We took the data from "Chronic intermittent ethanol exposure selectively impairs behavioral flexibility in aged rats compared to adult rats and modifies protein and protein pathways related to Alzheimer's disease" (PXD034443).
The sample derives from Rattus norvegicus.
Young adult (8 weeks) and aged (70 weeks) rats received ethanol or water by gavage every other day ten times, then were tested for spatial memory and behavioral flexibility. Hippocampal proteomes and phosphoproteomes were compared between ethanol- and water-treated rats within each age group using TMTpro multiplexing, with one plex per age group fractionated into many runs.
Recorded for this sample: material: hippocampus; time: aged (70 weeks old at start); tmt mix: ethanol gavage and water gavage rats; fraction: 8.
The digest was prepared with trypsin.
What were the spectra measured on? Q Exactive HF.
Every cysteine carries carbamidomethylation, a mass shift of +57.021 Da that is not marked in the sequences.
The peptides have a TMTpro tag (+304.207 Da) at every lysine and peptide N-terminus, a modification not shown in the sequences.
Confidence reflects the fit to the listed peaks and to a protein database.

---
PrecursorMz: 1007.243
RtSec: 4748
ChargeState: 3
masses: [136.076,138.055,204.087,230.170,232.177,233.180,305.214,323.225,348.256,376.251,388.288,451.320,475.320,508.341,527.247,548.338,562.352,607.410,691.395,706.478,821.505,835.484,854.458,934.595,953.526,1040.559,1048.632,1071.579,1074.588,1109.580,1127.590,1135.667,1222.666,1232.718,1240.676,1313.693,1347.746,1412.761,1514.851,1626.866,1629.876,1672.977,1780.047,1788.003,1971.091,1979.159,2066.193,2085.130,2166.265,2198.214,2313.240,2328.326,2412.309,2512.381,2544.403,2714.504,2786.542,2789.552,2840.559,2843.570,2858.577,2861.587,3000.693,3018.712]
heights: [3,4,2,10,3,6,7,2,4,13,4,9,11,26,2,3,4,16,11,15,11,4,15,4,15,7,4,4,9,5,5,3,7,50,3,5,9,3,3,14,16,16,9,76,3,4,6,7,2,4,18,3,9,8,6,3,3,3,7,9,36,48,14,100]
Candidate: AVSEYVSSIKDPSNLDVVGK, near certain
Formula: C116[13C]21H226N26[15N]6O42
Monoisotopic mass: 3018.7059 Da
Bond coverage: 19 of 19
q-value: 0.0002
Protein's organism: Rattus norvegicus
Measured neutral mass: 3018.707 Da
Residues the ladder does not order: none
Explained peaks: immonium Y (136.076), cleaved tag (305.214), a1 (348.256), b1 (376.251), y1 (451.320), b2 (475.320), y2 (508.341), PSNLD internal (527.247), KD internal (548.338), b3 (562.352), y3 (607.410), b4 (691.395), y4 (706.478), y5 (821.505), b5 (854.458), y6 (934.595), b6 (953.526), b7 (1040.559), y7 (1048.632), b8-H2O (1109.580), b8 (1127.590), y8 (1135.667), b9-H2O (1222.666), y9 (1232.718), b9 (1240.676), y10 (1347.746), b10 (1672.977), y11 (1780.047), b11 (1788.003), y15 (2166.265), b18 (2512.381)